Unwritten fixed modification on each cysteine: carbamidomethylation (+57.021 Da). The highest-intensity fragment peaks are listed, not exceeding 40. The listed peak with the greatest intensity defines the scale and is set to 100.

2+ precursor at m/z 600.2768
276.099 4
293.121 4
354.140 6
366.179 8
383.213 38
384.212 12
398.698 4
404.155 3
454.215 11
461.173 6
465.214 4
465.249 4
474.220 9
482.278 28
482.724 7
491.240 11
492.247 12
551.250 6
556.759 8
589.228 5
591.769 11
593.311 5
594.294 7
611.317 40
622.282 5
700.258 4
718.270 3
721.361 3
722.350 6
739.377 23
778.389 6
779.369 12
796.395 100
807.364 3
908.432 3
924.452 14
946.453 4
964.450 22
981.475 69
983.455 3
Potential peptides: {"SMGQGQEVHAR": "very high"}
Calculated monoisotopic mass: 1198.5513 Da | Error: -10.2 ppm | Share of listed intensity explained: 87% | Backbone bonds with an ion: 8 of 10 | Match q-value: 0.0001 | Stretches of unproven order: H9-R11
Fragment annotation:
276.099 4 b3
293.121 4 ?
354.140 6 ?
366.179 8 y3-NH3
383.213 38 y3
384.212 12 ?
398.698 4 y7^2+
404.155 3 b4
454.215 11 y8-NH3^2+
461.173 6 b5
465.214 4 ?
465.249 4 y4-NH3
474.220 9 ?
482.278 28 y4
482.724 7 y9-NH3^2+
491.240 11 y9^2+
492.247 12 ?
551.250 6 ?
556.759 8 y10^2+
589.228 5 b6
591.769 11 parent-NH3^2+
593.311 5 y5-H2O
594.294 7 y5-NH3
611.317 40 y5
622.282 5 ?
700.258 4 b7-H2O
718.270 3 b7
721.361 3 y6-H2O
722.350 6 y6-NH3
739.377 23 y6
778.389 6 y7-H2O
779.369 12 y7-NH3
796.395 100 y7
807.364 3 ?
908.432 3 ?
924.452 14 y8
946.453 4 ?
964.450 22 y9-NH3
981.475 69 y9
983.455 3 ?

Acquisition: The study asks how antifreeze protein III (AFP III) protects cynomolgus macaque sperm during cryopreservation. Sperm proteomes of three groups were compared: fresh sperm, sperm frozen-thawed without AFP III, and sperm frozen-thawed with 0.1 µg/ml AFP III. The protein sample was treated with trypsin for digestion. What were the spectra measured on? timsTOF Pro.